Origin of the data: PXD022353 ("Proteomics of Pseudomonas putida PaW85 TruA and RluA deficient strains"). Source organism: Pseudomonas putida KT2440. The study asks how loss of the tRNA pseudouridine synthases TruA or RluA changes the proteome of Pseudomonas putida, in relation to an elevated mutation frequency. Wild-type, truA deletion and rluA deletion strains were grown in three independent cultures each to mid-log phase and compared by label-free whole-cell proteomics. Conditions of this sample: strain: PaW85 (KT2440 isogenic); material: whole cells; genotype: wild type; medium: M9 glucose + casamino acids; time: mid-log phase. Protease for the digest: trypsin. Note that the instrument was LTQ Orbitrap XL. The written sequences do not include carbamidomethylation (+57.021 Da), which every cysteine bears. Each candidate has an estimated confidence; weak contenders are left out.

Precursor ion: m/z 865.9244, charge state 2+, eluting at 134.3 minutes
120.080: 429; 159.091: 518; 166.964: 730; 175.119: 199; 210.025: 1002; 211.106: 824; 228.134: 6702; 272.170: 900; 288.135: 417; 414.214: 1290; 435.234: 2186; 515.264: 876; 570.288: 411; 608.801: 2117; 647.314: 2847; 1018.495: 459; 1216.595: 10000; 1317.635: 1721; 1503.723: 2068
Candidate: VQWTPTGTNVPDYPR
Chance of being right: 0.99
Modified residues: none
Share of listed intensity explained: 94%
Bond coverage: 8 of 14
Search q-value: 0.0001
Protein match: Sugar ABC transporter, periplasmic sugar-binding protein (PP_2264, Q88KM6)
Protein's organism: Pseudomonas putida
Observed mass: 1729.834 Da
Labelled peaks: 175.119 (y1+) | 272.170 (y2+) | 435.234 (y3+) | 647.314 (y5+) | 1018.495 (y9+) | 1216.595 (y11+) | 608.801 (y11++) | 1317.635 (y12+) | 1503.723 (y13+) | 228.134 (b2+) | 414.214 (b3+) | 515.264 (b4+) | 211.106 (b2-NH3+) | 288.135 (internal WT) | 570.288 (internal PTGTNV) | 159.091 (imm. W)